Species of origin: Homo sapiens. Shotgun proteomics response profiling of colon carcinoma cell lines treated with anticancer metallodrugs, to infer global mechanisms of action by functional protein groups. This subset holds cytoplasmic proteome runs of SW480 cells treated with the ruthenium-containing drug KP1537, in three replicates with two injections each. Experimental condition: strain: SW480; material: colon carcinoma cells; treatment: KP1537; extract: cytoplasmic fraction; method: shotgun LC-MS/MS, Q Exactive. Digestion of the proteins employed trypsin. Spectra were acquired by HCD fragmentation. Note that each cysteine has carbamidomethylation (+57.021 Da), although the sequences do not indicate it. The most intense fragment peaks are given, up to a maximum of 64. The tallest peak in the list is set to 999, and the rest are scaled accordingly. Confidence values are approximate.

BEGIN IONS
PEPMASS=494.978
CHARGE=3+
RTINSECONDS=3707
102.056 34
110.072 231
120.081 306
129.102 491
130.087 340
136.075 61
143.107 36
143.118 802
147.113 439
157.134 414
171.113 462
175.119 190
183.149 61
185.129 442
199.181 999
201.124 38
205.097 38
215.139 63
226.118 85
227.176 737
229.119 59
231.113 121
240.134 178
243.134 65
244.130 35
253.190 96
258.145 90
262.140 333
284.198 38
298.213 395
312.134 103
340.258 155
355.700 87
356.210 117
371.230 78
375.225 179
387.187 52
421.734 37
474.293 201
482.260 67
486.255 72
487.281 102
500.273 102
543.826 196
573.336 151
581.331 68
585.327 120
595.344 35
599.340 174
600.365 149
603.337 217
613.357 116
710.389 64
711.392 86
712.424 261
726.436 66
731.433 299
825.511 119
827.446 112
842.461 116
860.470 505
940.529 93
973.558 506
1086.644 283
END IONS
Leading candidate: VALLLLEKEVLDK
Confidence in the match: 99%
Not ruled out: none close
Theoretical neutral mass: 1481.9069 Da
Precursor neutral mass: 1481.912 Da
Stretches of unproven order: V1-A2
Fragment ions: immonium E (102.056), y1-H2O (129.102), y1-NH3 (130.087), a2 (143.118), y1 (147.113), internal AL-CO (157.134), b2 (171.113), internal AL (185.129), internal LL-CO (199.181), internal EV-CO (201.124), internal LE-CO (215.139), internal LL (227.176), internal EV (229.119), internal EK-H2O (240.134), internal LE (243.134), y2-H2O (244.130), internal EK (258.145), y2 (262.140), b3 (284.198), internal ALL (298.213), internal LLL (340.258), internal LEK (371.230), y3 (375.225), internal EKE (387.187), y7-H2O++ (421.734), y4 (474.293), internal EKEV (486.255), y8++ (487.281), internal LEKE (500.273), y9++ (543.826), y5-H2O (585.327), y10++ (600.365), y5 (603.337), y6 (731.433), y7-H2O (842.461), y7 (860.470), y8 (973.558), y9 (1086.644)